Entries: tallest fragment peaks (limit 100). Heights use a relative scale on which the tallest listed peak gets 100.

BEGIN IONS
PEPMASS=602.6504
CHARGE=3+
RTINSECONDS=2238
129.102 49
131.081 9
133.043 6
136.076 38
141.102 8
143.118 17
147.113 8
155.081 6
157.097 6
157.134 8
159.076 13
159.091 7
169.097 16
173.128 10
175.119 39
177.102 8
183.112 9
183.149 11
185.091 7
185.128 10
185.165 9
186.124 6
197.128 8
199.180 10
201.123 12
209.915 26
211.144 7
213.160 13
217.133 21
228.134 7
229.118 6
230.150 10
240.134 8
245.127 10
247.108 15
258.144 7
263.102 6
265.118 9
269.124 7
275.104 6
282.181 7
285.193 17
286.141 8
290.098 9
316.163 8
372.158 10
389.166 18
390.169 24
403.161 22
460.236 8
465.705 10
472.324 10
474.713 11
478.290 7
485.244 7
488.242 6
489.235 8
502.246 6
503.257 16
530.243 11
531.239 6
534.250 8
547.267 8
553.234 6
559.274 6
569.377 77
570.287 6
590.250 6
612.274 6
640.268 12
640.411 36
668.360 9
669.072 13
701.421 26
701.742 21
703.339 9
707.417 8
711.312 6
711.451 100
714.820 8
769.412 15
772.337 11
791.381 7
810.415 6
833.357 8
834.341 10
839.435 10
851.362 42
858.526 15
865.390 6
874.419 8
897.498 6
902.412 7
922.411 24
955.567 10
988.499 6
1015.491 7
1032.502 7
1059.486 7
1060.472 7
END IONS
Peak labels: [(175.119, "y1"), (472.324, "y4"), (569.377, "y5"), (285.193, "y5++"), (640.411, "y6"), (711.451, "y7"), (858.526, "y8"), (955.567, "y9"), (478.290, "y9++"), (159.076, "b2"), (553.234, "b6"), (640.268, "b7"), (851.362, "b9"), (474.713, "b10++"), (833.357, "b9-H2O"), (834.341, "b9-NH3"), (465.705, "b10-H2O++"), (131.081, "a2"), (612.274, "a7"), (240.134, "internal AAP"), (282.181, "internal PAL"), (316.163, "internal PFA")]
Suggested sequence: GTADAHSPNPFAAPALLR
Confidence: almost certain, 99%
PTMs: none; Precursor error: +4.1 ppm; Share of listed intensity explained: 35%; Bond coverage: 10 of 17; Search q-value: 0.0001; Protein match: Putative GCN1 (TGGT1_231480, S7WJ42); Position in protein: 1111-1128; Taxon: Toxoplasma gondii; Observed mass: 1804.929 Da; Residues the ladder does not order: G1-T2, A3-H6, P8-N9, A15-L17

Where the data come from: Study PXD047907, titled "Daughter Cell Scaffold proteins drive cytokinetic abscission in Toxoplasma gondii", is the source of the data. The biological source of the sample is Toxoplasma gondii GT1. Sample details: material: tachyzoites. The proteins underwent trypsin digestion. Which instrument? Q Exactive.